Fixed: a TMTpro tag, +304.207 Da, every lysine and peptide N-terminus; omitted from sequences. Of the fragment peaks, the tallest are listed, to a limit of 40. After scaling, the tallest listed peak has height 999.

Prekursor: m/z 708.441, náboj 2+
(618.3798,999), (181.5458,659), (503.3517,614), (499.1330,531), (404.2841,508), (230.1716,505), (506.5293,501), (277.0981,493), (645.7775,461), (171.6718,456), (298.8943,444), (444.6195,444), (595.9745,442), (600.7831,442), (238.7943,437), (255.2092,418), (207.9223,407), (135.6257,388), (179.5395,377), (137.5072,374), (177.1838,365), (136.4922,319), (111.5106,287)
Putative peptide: VVDVFTK, likely
Precursor neutral mass: 1414.867 Da
Matched peaks: 618.3798 b3, 503.3517 b2, 404.2841 b1

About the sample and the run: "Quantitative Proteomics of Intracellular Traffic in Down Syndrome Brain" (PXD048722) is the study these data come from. Organism of origin: Mus musculus. Experimental condition: strain: Ts65Dn x B6C3F1 offspring; material: cerebral cortex synaptic fraction; extract: Triton-insoluble synaptic fraction. Protease used: trypsin. What were the spectra measured on? Orbitrap Fusion.